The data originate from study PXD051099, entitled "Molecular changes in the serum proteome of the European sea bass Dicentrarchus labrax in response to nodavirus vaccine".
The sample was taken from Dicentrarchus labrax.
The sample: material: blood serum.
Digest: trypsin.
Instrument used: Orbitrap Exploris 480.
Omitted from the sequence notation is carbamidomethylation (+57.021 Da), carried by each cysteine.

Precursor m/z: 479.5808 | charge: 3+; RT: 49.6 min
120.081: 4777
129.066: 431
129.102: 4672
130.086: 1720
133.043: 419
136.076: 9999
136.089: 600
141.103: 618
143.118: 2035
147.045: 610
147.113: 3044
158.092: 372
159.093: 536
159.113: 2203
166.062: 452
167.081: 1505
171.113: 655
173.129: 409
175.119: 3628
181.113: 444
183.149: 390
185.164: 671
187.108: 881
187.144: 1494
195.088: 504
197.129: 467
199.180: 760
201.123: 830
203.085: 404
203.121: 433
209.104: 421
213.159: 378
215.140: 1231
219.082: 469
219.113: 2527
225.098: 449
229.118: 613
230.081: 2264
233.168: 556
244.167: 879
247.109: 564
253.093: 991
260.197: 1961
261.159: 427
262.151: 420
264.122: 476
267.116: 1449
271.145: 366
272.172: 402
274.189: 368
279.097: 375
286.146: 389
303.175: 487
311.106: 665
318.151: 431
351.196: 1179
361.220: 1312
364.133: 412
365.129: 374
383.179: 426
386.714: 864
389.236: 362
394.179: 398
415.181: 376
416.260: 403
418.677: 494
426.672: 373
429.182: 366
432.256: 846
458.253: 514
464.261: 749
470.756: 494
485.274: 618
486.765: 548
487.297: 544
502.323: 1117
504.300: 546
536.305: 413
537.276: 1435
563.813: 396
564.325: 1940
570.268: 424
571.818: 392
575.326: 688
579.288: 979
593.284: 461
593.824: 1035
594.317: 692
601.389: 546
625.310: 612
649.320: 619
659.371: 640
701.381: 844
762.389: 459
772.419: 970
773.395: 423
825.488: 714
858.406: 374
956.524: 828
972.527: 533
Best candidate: YMAVM(+15.99)SHVIELK
Confidence: 85%
Also possible: YM(+15.99)AVMSHVIELK - 15%
These differ only in where the modification sits.
Modifications: oxidation on M5; Precursor mass error: +0.2 ppm; Intensity explained: 32%; Bonds covered: 9 of 11; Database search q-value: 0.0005; Organism: Dicentrarchus labrax; Residues the ladder does not order: Y1-M2, S6-H7
Peak identities (first sequence):
  147.113 y(1)
  260.197 y(2)
  389.236 y(3)
  502.323 y(4)
  601.389 y(5)
  825.488 y(7)
  972.527 y(8)
  486.765 y(8)(2+)
  536.305 y(9)(2+)
  571.818 y(10)(2+)
  418.677 b(7)(2+)
  129.102 y(1)-H2O
  130.086 y(1)-NH3
  361.220 y(6)-NH3(2+)
  504.300 y(9)-CH4SO(2+)
  267.116 a(2)
  458.253 precursor-CH4SO(3+)
  318.151 AVM(+15.99) internal
  136.076 Imm-Y